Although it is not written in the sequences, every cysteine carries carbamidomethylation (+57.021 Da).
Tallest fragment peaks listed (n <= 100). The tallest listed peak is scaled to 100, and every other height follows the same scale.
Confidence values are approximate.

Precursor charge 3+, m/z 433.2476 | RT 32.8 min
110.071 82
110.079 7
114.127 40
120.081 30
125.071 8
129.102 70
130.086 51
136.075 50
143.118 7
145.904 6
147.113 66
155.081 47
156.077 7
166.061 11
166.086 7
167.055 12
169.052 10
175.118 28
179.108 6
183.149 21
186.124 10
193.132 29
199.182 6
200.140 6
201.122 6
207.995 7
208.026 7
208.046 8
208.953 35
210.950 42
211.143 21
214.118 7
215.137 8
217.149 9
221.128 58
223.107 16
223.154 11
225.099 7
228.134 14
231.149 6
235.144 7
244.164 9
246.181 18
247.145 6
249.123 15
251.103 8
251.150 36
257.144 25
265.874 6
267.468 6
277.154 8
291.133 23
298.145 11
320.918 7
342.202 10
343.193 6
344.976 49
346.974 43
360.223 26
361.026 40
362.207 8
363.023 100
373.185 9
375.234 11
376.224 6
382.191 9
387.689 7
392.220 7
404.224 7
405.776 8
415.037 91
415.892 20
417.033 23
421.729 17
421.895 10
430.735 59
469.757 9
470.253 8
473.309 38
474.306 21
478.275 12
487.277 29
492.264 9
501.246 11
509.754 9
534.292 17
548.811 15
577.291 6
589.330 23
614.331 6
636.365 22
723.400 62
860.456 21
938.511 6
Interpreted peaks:
- y1 +K, 147.113
- y2 +V, 246.181
- y3 +N, 360.223
- y4 +L, 473.309
- y5 +Y, 636.365
- y6 +S, 723.400
- y6++, 362.207
- y7 +H, 860.456
- y7++, 430.735
- y8++ +L, 487.277
- b8, 938.511
- b8++, 469.757
- y1-H2O, 129.102
- y1-NH3, 130.086
- y3-NH3, 343.193
- y7-H2O++, 421.729
- y8-H2O++, 478.275
- int LHSY, 501.246
- H immonium, 110.071
- Y immonium, 136.075
Candidates:
  NPLLHSYLNVK [99%]
PTMs: none
Formula: C60H96N16O16
Calculated monoisotopic mass: 1296.7190 Da
Precursor error: +1.5 ppm
Explained intensity: 34%
Backbone bonds with an ion: 8 of 10

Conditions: The digesting enzyme was trypsin. The mass spectrometer used was Q Exactive, with HCD as the fragmentation method.